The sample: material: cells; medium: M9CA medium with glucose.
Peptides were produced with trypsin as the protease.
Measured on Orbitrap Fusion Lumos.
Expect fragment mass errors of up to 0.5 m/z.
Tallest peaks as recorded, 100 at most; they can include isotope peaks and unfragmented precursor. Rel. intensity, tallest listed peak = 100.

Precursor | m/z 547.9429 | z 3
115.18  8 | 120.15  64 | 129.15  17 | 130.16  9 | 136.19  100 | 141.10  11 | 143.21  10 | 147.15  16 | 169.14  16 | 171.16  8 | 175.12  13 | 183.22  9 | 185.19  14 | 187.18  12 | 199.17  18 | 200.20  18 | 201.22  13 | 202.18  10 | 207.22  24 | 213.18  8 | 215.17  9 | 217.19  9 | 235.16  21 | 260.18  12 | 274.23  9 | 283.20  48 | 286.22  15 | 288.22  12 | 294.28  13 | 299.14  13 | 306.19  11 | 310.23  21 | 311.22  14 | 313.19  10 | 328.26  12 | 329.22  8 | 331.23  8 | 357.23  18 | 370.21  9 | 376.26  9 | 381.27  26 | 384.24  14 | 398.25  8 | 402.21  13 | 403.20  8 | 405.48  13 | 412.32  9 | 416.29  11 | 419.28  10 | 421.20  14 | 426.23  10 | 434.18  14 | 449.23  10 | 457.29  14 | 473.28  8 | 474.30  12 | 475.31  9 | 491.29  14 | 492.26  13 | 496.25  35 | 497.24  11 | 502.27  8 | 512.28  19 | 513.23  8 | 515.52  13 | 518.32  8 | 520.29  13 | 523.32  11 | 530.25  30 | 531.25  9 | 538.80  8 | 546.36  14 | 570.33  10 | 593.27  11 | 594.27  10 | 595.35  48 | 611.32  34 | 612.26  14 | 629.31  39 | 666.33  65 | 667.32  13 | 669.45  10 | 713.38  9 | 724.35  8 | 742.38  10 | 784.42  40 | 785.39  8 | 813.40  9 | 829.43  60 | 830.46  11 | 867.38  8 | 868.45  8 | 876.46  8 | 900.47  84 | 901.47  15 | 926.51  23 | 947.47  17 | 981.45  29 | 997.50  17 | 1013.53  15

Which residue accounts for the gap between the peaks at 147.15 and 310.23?
The peaks are 163.08 apart, matching tyrosine (Y) with residue mass 163.06.

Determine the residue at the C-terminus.
Lysine, written K.

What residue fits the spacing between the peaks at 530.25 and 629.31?
The gap equals 99.06 and corresponds to valine (V), which has a residue mass of 99.07.

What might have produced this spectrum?
  GGSEAQVIAYAVDAYK: 99%

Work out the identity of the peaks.
y1 147.15
y2 310.23
y3 381.27
y4 496.25
y5 595.35
y6 666.33
y7 829.43
y8 900.47
y9 1013.53
b2 115.18
b4 331.23
b5 402.21
b6 530.25
b7 629.31
b8 742.38
b9 813.40
y1-18 129.15
b7-18 611.32
b8-18 724.35
b9-18^2 398.25
imm. Y 136.19
y4 isotope 497.24
b6 isotope 531.25
y6 isotope 667.32
y7 isotope 830.46
y8 isotope 901.47

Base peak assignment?
m/z 136.19 is identified as imm. Y, representing the immonium ion of tyrosine.

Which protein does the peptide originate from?
Uncharacterized protein (SPN3US_0078, G5DEH1), residues 54 to 69.